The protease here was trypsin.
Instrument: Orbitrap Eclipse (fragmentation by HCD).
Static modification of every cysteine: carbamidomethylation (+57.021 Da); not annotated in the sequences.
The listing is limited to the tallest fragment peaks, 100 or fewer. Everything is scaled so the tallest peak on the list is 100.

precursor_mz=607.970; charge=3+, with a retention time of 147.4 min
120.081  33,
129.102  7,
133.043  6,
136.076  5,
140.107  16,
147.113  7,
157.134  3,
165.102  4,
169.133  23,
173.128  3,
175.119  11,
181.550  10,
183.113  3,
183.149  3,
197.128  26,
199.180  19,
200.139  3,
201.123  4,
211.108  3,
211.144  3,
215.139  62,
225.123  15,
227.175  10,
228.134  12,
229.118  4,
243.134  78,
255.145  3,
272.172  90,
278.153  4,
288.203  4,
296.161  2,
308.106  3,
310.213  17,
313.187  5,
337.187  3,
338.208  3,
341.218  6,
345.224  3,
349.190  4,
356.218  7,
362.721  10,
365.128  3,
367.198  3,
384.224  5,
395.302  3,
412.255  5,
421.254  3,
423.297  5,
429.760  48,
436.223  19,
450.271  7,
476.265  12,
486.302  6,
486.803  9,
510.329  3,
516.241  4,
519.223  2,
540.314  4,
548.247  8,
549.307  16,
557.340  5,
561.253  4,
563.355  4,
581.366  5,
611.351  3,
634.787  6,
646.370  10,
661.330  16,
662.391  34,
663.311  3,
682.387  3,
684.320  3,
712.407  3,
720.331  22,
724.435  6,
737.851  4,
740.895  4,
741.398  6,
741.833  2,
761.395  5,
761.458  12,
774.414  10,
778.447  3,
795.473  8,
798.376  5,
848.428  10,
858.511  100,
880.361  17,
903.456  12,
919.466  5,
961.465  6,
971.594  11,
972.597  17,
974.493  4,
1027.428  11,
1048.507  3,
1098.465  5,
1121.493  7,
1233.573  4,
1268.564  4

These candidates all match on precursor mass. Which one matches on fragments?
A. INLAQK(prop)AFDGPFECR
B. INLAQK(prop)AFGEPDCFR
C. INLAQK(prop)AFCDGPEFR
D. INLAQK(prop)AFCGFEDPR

D, which is INLAQK(prop)AFCGFEDPR.

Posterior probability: 0.90
Peaks accounted for:
  272.17 y2
  120.08 imm. F
  720.33 y6
  880.36 y7
  228.13 b2
  175.12 y1
  1027.43 y8
  362.72 b6(2+)
  795.47 b7
  133.04 imm. C(cam)
  724.44 b6
  341.22 b3
  1098.47 y9
  313.19 internal LAQ
  412.26 b4
  384.22 internal AQK(prop)
  540.31 b5
  516.24 y4
  365.13 internal FCG
  778.45 b7-17
  255.15 y2-17
  663.31 y5
  211.11 b2-17
  200.14 a2